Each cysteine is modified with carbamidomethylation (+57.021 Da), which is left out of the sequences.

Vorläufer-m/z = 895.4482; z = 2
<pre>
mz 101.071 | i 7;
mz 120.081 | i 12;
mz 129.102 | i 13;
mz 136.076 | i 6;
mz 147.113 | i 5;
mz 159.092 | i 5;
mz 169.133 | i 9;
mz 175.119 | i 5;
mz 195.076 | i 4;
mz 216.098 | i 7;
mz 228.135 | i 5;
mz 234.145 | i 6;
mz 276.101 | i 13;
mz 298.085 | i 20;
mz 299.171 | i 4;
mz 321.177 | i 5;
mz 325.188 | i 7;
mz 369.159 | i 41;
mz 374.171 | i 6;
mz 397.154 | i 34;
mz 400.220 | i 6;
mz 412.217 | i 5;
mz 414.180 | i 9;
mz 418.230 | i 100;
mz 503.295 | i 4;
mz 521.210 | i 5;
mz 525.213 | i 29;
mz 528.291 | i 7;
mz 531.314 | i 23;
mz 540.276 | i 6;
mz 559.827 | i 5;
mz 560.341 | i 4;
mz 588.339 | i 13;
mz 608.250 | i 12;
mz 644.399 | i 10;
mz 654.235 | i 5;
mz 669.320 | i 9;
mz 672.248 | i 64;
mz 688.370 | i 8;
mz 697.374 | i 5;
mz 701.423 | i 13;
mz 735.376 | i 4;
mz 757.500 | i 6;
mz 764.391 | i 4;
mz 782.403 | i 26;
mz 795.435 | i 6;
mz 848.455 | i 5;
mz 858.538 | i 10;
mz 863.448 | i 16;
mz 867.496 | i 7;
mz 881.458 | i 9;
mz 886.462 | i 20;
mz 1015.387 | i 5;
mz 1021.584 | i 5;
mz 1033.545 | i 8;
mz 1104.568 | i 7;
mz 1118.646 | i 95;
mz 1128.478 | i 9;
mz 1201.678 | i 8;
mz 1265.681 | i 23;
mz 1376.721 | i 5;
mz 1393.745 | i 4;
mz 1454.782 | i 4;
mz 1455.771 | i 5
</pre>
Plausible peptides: no reliable match
Measured neutral mass: 1788.882 Da

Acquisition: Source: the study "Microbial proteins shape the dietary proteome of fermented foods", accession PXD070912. Protease: trypsin. Instrument: Orbitrap Exploris 480; fragmentation: HCD.